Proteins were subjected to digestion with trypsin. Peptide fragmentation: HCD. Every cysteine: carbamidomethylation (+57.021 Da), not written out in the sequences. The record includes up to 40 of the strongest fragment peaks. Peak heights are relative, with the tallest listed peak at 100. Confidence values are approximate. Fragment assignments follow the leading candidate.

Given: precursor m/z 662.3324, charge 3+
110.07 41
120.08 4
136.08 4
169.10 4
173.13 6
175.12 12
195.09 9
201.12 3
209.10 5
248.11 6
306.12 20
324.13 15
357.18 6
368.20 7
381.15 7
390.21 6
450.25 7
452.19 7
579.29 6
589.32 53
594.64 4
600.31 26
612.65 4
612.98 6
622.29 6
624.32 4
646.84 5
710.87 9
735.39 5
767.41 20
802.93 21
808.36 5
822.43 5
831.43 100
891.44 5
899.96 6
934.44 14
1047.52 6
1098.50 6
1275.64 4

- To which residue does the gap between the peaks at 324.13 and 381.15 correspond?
  Gap 57.02: glycine (G), residue mass 57.02.

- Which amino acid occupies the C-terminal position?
  That is arginine (R).

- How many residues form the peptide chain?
  17 residues.

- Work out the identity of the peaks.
  110.07 (immonium H); 120.08 (immonium F); 173.13 (int LS-CO); 175.12 (y1); 195.09 (int HG); 201.12 (int LS); 209.10 (int AH); 306.12 (b3-H2O); 324.13 (b3); 357.18 (int IQD); 368.20 (y5++); 381.15 (b4); 450.25 (y3); 452.19 (b5); 579.29 (y4); 589.32 (y9++); 600.31 (y15+++); 646.84 (y10++); 710.87 (y11++); 735.39 (y5); 767.41 (y12++); 802.93 (y13++); 808.36 (b8); 822.43 (y14-H2O++); 831.43 (y14++); 899.96 (y15++); 934.44 (y7-NH3); 1047.52 (y8-NH3); 1275.64 (y10-NH3)

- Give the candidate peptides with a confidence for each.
  DAHGAIQDLLSEREQFR
Estimated probability: 0.99
Other contenders: -